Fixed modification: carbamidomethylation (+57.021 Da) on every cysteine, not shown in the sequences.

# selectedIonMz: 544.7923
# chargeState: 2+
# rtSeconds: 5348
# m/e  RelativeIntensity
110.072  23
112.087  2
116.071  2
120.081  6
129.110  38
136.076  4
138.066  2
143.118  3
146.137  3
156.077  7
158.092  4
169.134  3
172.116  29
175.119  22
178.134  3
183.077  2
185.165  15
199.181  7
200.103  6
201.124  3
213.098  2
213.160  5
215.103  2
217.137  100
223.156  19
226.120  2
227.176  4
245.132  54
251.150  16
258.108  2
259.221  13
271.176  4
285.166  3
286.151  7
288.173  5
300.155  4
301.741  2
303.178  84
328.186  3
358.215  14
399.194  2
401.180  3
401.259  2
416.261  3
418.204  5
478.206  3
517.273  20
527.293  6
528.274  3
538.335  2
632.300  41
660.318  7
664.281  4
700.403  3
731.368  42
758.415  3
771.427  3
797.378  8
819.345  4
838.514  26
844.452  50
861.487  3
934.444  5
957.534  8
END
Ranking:
* MLLVDVDQR (confidence 99%)
Calculated monoisotopic mass: 1087.5696 Da | Bonds covered: 8 of 8 | Cleavage: one end was not made by the enzyme | Order not shown by the fragments: none
Fragment annotation: 217.14 (a2) | 303.18 (y2) | 245.13 (b2) | 844.45 (y7) | 731.37 (y6) | 632.30 (y5) | 175.12 (y1) | 517.27 (y4) | 185.17 (int LV-CO) | 358.22 (b3) | 957.53 (y8) | 286.15 (y2-NH3) | 199.18 (int LL-CO) | 418.20 (y3) | 213.16 (int LV) | 227.18 (int LL) | 158.09 (y1-NH3) | 285.17 (y2-H2O) | 401.18 (y3-NH3) | 328.19 (int LVD) | 112.09 (imm(R-NH3)) | 215.10 (int VD)

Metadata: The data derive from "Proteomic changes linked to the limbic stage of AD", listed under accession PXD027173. Taxon: Homo sapiens. Cryostat sections lysed in SDS/DTT, alkylated, ethanol precipitated; lysines chemically acetylated with NAS-d3 for global/acetylome, or Fe(III)-IMAC phosphopeptide enrichment; tryptic digestion; nanoLC C18 on Q Exactive HF-X, top20 or top15 DDA. Conditions of this sample: material: brain tissue, entorhinal cortex; clinical group: Alzheimer's disease (Braak stage III-IV); extract: NAS-d3 chemical acetylation, unenriched peptides (global proteome and acetylome). Peptides were produced with trypsin as the protease. Fragment ions were generated by HCD.